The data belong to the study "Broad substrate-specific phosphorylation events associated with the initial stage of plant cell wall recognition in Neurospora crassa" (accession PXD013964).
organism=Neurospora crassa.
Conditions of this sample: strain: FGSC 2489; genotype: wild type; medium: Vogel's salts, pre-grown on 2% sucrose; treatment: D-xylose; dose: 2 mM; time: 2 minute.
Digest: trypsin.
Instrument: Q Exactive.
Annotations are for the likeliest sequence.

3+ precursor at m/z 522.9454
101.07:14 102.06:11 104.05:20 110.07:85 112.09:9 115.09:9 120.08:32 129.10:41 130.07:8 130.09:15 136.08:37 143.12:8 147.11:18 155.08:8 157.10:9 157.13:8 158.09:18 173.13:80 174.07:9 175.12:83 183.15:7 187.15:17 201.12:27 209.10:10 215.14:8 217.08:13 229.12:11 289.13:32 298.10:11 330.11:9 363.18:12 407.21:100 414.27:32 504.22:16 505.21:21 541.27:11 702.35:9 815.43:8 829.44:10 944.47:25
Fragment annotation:
y1 +K	147.11
y4 +PGL	414.27
y8	829.44
y9 +D	944.47
y10²⁺ +H	541.27
b2 +SL	201.12
y1-H2O	129.10
y1-NH3	130.09
a2	173.13
Q immonium	101.07
E immonium	102.06
H immonium	110.07
Best hit: SLTIAHDGTQEPGLK
Match confidence: very likely
Modified residues: none; Monoisotopic mass: 1565.8049 Da; Mass error: +6.0 ppm; Bond coverage: 6 of 14; Measured neutral mass: 1565.814 Da